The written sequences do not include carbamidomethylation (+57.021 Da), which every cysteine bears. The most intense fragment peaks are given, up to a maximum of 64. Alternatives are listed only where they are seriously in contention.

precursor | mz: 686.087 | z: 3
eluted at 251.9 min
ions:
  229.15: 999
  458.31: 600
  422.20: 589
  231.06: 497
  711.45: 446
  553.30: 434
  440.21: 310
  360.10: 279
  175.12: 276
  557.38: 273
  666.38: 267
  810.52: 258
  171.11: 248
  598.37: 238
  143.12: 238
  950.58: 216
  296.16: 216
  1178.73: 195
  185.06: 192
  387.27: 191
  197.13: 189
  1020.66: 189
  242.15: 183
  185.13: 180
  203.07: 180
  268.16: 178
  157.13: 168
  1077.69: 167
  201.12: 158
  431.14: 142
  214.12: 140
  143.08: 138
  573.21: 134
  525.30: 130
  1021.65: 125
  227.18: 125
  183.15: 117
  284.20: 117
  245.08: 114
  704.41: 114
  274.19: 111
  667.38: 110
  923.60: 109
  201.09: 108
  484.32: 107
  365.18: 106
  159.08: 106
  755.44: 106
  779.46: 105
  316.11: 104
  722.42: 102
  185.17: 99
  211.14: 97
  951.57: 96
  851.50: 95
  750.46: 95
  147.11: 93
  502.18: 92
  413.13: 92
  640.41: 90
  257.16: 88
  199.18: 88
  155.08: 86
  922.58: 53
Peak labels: y2 (229.15) | y4 (484.32) | y5 (598.37) | y6 (711.45) | y7 (810.52) | y8 (923.60) | y9 (1020.66) | y10 (1077.69) | y11 (1178.73) | b3 (296.16) | b5 (440.21) | b6 (553.30) | b7 (666.38) | b8 (779.46) | y2-H2O (211.14) | b4-H2O (365.18) | b5-H2O (422.20) | a2 (197.13) | a3 (268.16) | a6 (525.30) | int(GL-CO) (143.12) | int(GP) (155.08) | int(LA-CO) (157.13) | int(AS) (159.08) | int(GL) (171.11) | int(LA) (185.13) | int(LL-CO) (199.18) | int(VT) (201.12) | int(LL) (227.18) | int(GLL) (284.20)
ID: [-17.0265]-QLASGLLLVTGPLVLNRVPL
Certainty: high, 90%
Calculated monoisotopic mass: 2055.2456 Da; Intensity explained: 56%; Source protein: Large ribosomal subunit protein eL6 (RPL6, Q02878); Measured neutral mass: 2055.239 Da; Stretches of unproven order: Q1-A3, S4-G5, R17-V18, P19-L20

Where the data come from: Sample: Homo sapiens. Sample details: material: cell line; strain: OVSAHO. Fragmentation = HCD.